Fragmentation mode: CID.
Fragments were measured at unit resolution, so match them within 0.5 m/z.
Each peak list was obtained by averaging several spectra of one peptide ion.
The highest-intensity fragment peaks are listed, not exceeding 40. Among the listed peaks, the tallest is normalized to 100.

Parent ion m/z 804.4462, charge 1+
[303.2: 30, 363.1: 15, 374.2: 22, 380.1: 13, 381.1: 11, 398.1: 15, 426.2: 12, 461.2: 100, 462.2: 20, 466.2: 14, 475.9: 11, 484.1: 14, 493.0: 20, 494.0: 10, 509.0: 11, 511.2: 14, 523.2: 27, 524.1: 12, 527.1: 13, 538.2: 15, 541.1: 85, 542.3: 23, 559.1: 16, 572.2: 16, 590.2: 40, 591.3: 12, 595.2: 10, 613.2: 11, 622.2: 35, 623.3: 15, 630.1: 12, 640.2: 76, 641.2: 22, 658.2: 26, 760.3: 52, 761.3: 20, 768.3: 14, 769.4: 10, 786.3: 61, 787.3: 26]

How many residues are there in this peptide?
Peptide length = 8 residues.

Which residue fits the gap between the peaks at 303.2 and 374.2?
The gap comes to 71.0. The residue that fits is alanine (A), residue mass 71.0.

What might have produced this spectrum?
TLESAGVK
Chance of being right: 99%

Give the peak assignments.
{"y3": 303.2, "y4": 374.2, "y5": 461.2, "y5 13C": 462.2, "b5-H2O": 484.1, "b6-H2O": 541.1, "b6": 559.1, "y6-H2O": 572.2, "y6": 590.2, "y6 13C": 591.3, "b7-H2O": 640.2, "b7-H2O 13C": 641.2, "b7": 658.2, "precursor-H2O": 786.3}

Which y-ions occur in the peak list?
y3, y4, y5 and y6.